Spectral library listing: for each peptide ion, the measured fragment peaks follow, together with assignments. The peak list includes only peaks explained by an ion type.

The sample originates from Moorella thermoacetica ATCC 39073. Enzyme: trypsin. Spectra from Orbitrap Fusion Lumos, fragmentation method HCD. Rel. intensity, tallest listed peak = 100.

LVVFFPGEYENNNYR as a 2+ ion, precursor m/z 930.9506
	(120.081 25%) "imm(F)"
	(136.076 14%) "imm(Y)"
	(175.119 31%) "y1"
	(185.165 26%) "a2"
	(213.160 39%) "b2"
	(312.229 25%) "b3"
	(628.276 19%) "y10++"
	(972.420 11%) "y7"
	(1158.486 13%) "y9"
	(1255.536 100%) "y10"
	(1402.599 17%) "y11"
Confidence in the match: 0.99

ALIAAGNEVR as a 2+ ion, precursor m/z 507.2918
	(157.134 42%) "a2"
	(175.119 19%) "y1"
	(185.129 33%) "b2"
	(256.165 4%) "internal IAA"
	(274.188 13%) "y2"
	(298.213 11%) "b3"
	(517.275 4%) "y4"
	(574.295 30%) "y5"
	(645.332 57%) "y6"
	(716.369 100%) "y7"
	(829.453 38%) "y8"
Confidence in the match: 0.99